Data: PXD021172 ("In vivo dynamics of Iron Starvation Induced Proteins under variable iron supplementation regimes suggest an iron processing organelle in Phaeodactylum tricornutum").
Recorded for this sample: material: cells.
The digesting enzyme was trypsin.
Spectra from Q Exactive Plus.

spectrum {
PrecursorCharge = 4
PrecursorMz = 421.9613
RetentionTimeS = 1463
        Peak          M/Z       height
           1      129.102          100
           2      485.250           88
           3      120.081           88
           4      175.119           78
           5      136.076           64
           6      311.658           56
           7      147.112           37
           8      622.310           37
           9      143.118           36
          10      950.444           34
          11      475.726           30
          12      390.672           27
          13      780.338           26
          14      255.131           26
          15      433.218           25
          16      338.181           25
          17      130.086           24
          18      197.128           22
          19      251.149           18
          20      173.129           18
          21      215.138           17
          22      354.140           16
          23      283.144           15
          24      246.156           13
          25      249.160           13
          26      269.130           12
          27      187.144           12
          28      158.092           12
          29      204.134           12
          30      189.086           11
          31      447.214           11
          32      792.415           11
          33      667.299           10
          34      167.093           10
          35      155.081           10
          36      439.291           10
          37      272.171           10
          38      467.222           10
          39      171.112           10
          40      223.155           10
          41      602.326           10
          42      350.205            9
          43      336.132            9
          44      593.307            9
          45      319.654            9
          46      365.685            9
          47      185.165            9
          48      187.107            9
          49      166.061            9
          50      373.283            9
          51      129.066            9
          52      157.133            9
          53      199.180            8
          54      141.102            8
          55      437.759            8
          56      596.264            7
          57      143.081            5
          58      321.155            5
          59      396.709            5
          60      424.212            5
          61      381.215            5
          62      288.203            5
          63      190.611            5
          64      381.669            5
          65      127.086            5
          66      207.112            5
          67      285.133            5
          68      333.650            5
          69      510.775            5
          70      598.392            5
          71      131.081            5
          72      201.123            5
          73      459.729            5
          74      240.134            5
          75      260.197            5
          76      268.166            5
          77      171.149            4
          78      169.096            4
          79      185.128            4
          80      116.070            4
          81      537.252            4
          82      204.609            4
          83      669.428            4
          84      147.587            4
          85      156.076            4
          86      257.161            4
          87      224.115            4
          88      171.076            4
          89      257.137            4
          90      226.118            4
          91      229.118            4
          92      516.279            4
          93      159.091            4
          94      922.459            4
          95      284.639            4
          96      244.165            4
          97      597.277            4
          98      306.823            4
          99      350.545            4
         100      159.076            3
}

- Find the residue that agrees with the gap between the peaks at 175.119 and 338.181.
  Here the gap is 163.062, a match for tyrosine (Y) with its residue mass of 163.063.

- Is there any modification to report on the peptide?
  No, none.

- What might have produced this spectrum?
    HRNEEGGLGIHFYR, probability 99%

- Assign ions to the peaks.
  immonium F = 120.081; immonium Y = 136.076; int(GL-CO) = 143.118; b2++ = 147.587; y1-NH3 = 158.092; int(GL) = 171.112; y1 = 175.119; b3++ = 204.609; int(IH-CO) = 223.155; int(IH) = 251.149; b4++ = 269.130; int(HF) = 285.133; y4++ = 311.658; y2-NH3 = 321.155; b5++ = 333.650; y2 = 338.181; b7-H2O++ = 381.669; b7++ = 390.672; y6++ = 396.709; b8++ = 447.214; b9++ = 475.726; y3 = 485.250; b4 = 537.252; y4 = 622.310; b7 = 780.338; y6 = 792.415; b9 = 950.444

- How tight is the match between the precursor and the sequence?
  The calculated value is m/z 421.9630, and the resulting error is -4.1 ppm.

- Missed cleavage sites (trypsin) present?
  Yes, 1: after R2.

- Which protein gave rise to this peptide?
  Uncharacterized protein (PTTT1_LOCUS12771, A0A8J9THN2), residues 216 to 229.